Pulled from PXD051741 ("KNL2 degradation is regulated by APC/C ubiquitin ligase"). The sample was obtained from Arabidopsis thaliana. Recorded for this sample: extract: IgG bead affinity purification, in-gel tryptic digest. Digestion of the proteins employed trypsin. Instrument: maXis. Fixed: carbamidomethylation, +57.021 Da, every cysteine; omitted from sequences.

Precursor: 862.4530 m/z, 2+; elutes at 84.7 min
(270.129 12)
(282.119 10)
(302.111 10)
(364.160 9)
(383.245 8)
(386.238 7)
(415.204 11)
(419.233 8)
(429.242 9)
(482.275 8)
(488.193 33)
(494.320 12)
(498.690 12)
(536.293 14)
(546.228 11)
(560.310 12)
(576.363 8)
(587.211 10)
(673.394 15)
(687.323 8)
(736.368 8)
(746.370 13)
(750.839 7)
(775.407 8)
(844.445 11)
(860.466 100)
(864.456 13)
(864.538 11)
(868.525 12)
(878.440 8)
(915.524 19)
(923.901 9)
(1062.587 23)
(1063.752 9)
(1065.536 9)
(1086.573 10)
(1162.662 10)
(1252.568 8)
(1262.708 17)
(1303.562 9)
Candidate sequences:
1. ADFQTVFELLSNALR (confidence 90%)
Modified residues: none
Monoisotopic mass: 1722.8941 Da
Share of listed intensity explained: 16%
Cleavages seen: 5 of 14
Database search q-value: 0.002
Neutral mass: 1722.891 Da
Residues whose order the peaks leave open: A1-Q4, T5-V6, E8-L9, S11-R15
Peak assignments:
- y(5), 560.310
- y(6), 673.394
- y(8), 915.524
- y(9), 1062.587
- y(11), 1262.708